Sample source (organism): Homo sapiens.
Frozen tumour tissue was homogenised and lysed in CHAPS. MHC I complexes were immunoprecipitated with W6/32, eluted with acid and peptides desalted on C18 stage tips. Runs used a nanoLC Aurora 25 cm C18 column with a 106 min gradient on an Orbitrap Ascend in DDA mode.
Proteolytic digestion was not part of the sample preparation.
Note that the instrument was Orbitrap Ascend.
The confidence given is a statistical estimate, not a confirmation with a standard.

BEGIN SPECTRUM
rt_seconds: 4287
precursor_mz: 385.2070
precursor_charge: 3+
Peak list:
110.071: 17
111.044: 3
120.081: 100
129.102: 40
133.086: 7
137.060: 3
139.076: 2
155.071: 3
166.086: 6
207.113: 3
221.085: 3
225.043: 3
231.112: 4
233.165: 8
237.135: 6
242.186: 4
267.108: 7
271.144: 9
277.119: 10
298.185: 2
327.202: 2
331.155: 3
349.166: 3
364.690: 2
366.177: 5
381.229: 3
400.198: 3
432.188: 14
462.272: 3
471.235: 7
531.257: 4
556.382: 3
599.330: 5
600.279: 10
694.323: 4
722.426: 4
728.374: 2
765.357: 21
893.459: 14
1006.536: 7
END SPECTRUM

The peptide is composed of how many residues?
Number of residues: 9.

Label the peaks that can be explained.
y1 +F 166.086, y3 +HE 432.188, y4 +V 531.257, y5 +Y 694.323, y6 +A 765.357, y7 +K 893.459, y8 +L 1006.536, b6 722.426, y2-H2O 277.119, a2 233.165, int(VH) 237.135, int(LK) 242.186, int(HE) 267.108, int(VHE) 366.177, int(YVH) 400.198, int(KAYV) 462.272, int(AYVH) 471.235, imm H 110.071, imm F 120.081

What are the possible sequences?
1) FLKAYVHEF - 99%

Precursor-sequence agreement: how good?
By calculation the m/z is 385.2062, which means an error of +2.1 ppm.

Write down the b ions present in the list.
b6.

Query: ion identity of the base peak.
It is imm F at m/z 120.081: the immonium ion of phenylalanine.

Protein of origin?
Aminopeptidase B (RNPEP, Q9H4A4), residues 437 to 445.